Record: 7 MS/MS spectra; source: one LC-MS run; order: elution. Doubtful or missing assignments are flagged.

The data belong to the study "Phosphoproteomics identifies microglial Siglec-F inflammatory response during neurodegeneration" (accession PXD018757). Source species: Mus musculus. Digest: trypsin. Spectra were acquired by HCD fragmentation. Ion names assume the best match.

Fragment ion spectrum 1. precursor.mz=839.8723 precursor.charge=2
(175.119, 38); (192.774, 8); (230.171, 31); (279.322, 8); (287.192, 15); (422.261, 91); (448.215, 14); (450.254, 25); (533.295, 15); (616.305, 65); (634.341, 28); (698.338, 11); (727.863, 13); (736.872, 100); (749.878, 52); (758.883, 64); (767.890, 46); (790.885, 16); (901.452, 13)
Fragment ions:
  175.119 y1 +R
  448.215 y4 +GSE
  616.305 y6 +PA
  287.192 b1 +(tmt)-G
  450.254 b2 +Y
  698.338 b4 +M(ox)T
  533.295 b3-CH4SO
  634.341 b4-CH4SO
  422.261 a2
  790.885 precursor-H3PO4++
  230.171 cleaved tag
Interpretation: (tmt)-GYM(ox)TPTS(ph)PAGSER (prob. 80%) / (tmt)-GYM(ox)T(ph)PTSPAGSER (prob. 10%) / (tmt)-GYM(ox)TPT(ph)SPAGSER (prob. 10%)

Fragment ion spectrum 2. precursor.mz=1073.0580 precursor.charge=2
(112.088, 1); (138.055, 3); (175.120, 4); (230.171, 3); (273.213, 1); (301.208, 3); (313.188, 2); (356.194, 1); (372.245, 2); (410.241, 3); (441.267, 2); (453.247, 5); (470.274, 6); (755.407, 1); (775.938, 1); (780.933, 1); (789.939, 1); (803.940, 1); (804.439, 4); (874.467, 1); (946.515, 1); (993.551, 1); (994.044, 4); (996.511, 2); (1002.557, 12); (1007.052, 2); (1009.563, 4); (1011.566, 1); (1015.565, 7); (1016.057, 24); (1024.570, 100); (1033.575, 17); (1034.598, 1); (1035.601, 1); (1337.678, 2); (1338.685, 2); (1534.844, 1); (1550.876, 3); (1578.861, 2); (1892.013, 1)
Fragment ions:
  175.120 y1 +R
  470.274 y4 +PPT
  755.407 y7 +PST
  996.511 y10 +PGS
  1337.678 y15
  803.940 y17++ +LR
  301.208 b1 +(tmt)-A
  372.245 b2 +A
  356.194 y3-NH3
  453.247 y4-NH3
  441.267 b3-H3PO4
  273.213 a1
  112.088 imm. R-NH3
  230.171 cleaved tag
  1338.685 y15 iso1
Interpretation: (tmt)-AAS(ph)LRGGVGAPGSPSTPPTR (prob. 90%)
Backbone bonds with an ion: 8 of 19
Order not shown by the fragments: L4-R5, G6-A10, P11-S13, P14-T16, P17-T19

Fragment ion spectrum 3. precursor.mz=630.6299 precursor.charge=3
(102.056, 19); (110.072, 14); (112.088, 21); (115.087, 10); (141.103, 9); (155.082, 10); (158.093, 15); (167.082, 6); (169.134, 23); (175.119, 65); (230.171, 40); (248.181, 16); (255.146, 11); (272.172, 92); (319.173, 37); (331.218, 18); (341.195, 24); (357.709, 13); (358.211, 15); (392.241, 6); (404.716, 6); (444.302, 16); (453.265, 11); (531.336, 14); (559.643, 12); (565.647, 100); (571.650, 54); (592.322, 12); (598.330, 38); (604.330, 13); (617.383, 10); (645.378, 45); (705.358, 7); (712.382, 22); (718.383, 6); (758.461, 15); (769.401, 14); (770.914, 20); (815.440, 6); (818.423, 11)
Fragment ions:
  175.119 y1 +R
  272.172 y2 +P
  331.218 b1 +(tmt)-T
  444.302 b2 +I
  531.336 b3 +S
  645.378 b4 +N
  758.461 b5 +L
  158.093 y1-NH3
  255.146 y2-NH3
  341.195 y3-H3PO4
  617.383 a4
  102.056 imm. E
  112.088 imm. R-NH3
  230.171 cleaved tag
Interpretation: (tmt)-TISNLEGS(ph)PSRS(ph)PR (prob. 60%) / (tmt)-TISNLEGSPS(ph)RS(ph)PR (prob. 30%) / (tmt)-TISNLEGS(ph)PS(ph)RSPR (prob. 10%)

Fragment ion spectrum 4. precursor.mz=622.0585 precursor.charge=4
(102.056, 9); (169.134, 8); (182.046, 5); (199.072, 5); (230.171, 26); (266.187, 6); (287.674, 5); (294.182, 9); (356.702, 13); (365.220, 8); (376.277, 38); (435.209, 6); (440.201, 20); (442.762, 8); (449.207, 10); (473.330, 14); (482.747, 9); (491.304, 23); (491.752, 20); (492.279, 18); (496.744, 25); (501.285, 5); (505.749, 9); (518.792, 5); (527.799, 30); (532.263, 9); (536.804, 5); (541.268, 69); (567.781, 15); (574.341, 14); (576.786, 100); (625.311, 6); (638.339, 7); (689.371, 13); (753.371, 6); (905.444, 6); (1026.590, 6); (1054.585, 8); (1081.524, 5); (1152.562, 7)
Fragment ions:
  376.277 y1 +K(tmt)
  491.304 y2 +D
  638.339 y3 +M(ox)
  753.371 y4 +D
  449.207 b5++
  505.749 b6++ +I
  1081.524 b7 +A
  541.268 b7++
  1152.562 b8 +A
  576.786 b8++
  625.311 b9++ +P
  574.341 y3-CH4SO
  689.371 y4-CH4SO
  905.444 y6-CH4SO
  356.702 b4-H3PO4++
  440.201 b5-H2O++
  496.744 b6-H2O++
  492.279 b7-H3PO4++
  532.263 b7-H2O++
  1054.585 b8-H3PO4
  527.799 b8-H3PO4++
  567.781 b8-H2O++
  294.182 int PPV
  365.220 int APPV
  102.056 imm. E
  230.171 cleaved tag
Interpretation: (tmt)-RQS(ph)ESIAAPPVASEDM(ox)DK(tmt) (prob. 90%) / (tmt)-RQSES(ph)IAAPPVASEDM(ox)DK(tmt) (prob. 10%)
Backbone bonds with an ion: 9 of 17
Order not shown by the fragments: R1-S5, P10-E14

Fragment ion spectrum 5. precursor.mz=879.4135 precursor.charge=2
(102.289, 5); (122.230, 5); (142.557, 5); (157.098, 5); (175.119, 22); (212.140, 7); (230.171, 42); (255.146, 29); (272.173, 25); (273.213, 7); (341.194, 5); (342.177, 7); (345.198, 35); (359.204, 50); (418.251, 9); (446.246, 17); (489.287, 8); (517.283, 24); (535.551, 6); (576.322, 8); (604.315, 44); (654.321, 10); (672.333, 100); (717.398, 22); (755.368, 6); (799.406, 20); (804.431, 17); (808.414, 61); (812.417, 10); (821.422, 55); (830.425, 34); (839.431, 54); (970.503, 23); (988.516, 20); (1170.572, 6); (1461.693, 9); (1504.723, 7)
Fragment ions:
  175.119 y1 +R
  272.173 y2 +P
  359.204 y3 +S
  672.333 y6 +PSE
  345.198 b1 +(tmt)-D
  446.246 b2 +T
  517.283 b3 +A
  604.315 b4 +S
  717.398 b5 +L
  804.431 b6 +S
  255.146 y2-NH3
  341.194 y3-H2O
  342.177 y3-NH3
  654.321 y6-H2O
  755.368 y7-H3PO4
  988.516 b8-H3PO4
  418.251 a2
  489.287 a3
  576.322 a4
  830.425 precursor-H3PO4++
  230.171 cleaved tag
Interpretation: (tmt)-DTASLSTT(ph)PSESPR (prob. 95%)
Backbone bonds with an ion: 10 of 13
Order not shown by the fragments: T7-T8, P9-E11

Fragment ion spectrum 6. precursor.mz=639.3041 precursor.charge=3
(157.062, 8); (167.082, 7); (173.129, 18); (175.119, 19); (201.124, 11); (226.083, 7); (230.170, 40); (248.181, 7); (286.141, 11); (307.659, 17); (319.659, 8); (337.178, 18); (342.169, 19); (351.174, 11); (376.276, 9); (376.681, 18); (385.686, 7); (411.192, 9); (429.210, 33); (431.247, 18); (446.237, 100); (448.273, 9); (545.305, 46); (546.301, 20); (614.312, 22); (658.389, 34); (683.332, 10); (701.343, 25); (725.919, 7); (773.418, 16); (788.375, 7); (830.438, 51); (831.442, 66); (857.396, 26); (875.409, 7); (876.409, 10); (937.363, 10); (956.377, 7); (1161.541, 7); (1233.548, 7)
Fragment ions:
  175.119 y1 +R
  446.237 y4 +PSS
  545.305 y5 +V
  658.389 y6 +I
  773.418 y7 +D
  830.438 y8 +G
  431.247 b3 +(tmt)-SGG
  429.210 y4-NH3
  614.312 b5-H3PO4
  701.343 b6-H3PO4
  788.375 b7-H3PO4
  875.409 b8-H3PO4
  173.129 int SL-CO
  201.124 int SL
  286.141 int LGD
  230.170 cleaved tag
Interpretation: (tmt)-SGGNS(ph)SSSLGDIVPSSR (prob. 90%) / (tmt)-SGGNSS(ph)SSLGDIVPSSR (prob. 5%)
Backbone bonds with an ion: 7 of 16
Order not shown by the fragments: S1-G3, N4-L9, P14-S16

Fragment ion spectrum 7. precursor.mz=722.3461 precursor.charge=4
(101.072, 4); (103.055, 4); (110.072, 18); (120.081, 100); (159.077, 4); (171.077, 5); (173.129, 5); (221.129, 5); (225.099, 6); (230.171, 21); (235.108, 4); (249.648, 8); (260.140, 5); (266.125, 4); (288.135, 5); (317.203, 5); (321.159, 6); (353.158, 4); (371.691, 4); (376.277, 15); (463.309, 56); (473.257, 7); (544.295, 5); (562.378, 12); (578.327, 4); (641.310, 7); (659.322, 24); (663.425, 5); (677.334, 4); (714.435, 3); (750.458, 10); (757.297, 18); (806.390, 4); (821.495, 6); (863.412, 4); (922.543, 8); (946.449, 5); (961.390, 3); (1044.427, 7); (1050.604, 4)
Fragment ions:
  376.277 y1 +K(tmt)
  463.309 y2 +S
  562.378 y3 +V
  663.425 y4 +T
  750.458 y5 +S
  821.495 y6 +A
  922.543 y7 +T
  1050.604 y8 +Q
  317.203 b1 +(tmt)-S
  757.297 b5
  961.390 b7 +FG
  473.257 b3-H3PO4
  544.295 b4-H3PO4
  659.322 b5-H3PO4
  806.390 b6-H3PO4
  863.412 b7-H3PO4
  1044.427 b8-H2O
  159.077 int GT
  225.099 int SH
  235.108 int FS
  266.125 int HQ
  353.158 int QSH
  101.072 imm. Q
  110.072 imm. H
  120.081 imm. F
  230.171 cleaved tag
Interpretation: (tmt)-SSS(ph)ADFGTFSTSQSHQTASTVSK(tmt) (prob. 50%) / (tmt)-SS(ph)SADFGTFSTSQSHQTASTVSK(tmt) (prob. 45%)